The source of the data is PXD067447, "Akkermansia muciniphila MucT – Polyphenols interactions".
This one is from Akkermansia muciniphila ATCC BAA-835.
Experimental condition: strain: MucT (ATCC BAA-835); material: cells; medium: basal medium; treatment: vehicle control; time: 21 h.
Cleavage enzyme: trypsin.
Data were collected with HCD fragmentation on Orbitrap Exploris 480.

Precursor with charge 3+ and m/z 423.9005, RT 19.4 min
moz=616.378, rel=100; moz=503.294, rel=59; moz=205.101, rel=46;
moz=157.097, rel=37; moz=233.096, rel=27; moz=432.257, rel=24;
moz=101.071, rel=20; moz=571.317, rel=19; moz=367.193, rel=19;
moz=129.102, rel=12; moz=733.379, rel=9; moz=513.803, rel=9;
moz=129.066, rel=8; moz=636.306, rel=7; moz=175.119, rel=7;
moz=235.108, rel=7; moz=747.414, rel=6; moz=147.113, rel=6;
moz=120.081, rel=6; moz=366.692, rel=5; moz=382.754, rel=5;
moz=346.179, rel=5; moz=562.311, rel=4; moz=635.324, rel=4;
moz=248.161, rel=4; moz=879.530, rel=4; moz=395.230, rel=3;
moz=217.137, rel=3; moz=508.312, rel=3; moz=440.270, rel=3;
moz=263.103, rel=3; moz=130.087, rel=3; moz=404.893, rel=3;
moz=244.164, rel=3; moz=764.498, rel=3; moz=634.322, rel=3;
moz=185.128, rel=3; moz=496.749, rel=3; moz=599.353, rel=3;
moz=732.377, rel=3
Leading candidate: GADFDKKLFTK (firm, 99%)
Formula: C59H92N14O17 | Mass error: +2.5 ppm | Share of listed intensity explained: 23% | Protein: Methylmalonyl-CoA mutase (Amuc_1984, B2UNS9) | Protein's organism: Akkermansia muciniphila | Observed mass: 1268.680 Da | Stretches of unproven order: none
Fragment ions: 147.113: y1, 248.161: y2, 395.230: y3, 508.312: y4, 764.498: y6, 382.754: y6^2, 879.530: y7, 440.270: y7^2, 513.803: y8^2, 571.317: y9^2, 404.893: y10^3, 129.066: b2, 129.102: y1-18, 130.087: y1-17, 562.311: y9-18^2, 101.071: a2, 120.081: imm F
Another precursor seems to contribute: TMLAGSLR/2 at m/z 424.74, with 175.119: y1, 233.096: b2, 346.179: b3, 432.257: y4, 503.294: y5, 616.378: y6, 747.414: y7